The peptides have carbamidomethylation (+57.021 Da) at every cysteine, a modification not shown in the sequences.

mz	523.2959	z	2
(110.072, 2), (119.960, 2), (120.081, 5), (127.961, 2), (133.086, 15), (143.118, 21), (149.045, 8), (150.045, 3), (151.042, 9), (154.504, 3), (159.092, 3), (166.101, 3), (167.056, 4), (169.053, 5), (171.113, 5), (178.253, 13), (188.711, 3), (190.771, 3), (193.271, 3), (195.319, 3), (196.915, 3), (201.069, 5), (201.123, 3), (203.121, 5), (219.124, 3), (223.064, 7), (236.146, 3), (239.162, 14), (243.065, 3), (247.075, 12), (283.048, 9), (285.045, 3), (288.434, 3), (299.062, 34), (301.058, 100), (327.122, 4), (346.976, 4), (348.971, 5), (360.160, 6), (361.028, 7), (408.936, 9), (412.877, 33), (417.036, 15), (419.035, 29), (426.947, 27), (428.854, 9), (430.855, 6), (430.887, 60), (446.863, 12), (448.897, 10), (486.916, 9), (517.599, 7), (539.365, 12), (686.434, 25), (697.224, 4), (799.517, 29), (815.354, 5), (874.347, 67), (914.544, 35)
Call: MDLFSALIK(+8), probability 0.98
Calculated monoisotopic mass: 1044.5769 Da
Matched intensity: 17%
Backbone bonds with an ion: 4 of 8
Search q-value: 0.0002
Protein match: (E3-independent) E2 ubiquitin-conjugating enzyme (UBE2O, Q9C0C9)
Protein positions: 982-990
Taxon: Homo sapiens
Neutral mass: 1044.577 Da
Order not shown by the fragments: S5-K9
Assigned peaks: 120.081 -> immonium F, 247.075 -> b2, 360.160 -> b3, 539.365 -> y5, 686.434 -> y6, 799.517 -> y7, 914.544 -> y8

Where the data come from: Sample organism: Homo sapiens. Jurkat-PD-1-OST cells mixed with SILAC heavy (Lys8/Arg10) Raji cells plus SEE, lysed in n-dodecyl-β-maltoside, Strep-Tactin affinity purification, trypsin digestion; Orbitrap Fusion Lumos HCD data-dependent acquisition. Sample details: strain: Jurkat T cells with heavy-labelled Raji B cells; material: PD-1-OST affinity-purified complexes from cell lysate; extract: Strep-Tactin affinity purification. Digested with trypsin. Acquired on Orbitrap Fusion Lumos. Fragment peaks have been charge-reduced to 1+ wherever their charge could be determined.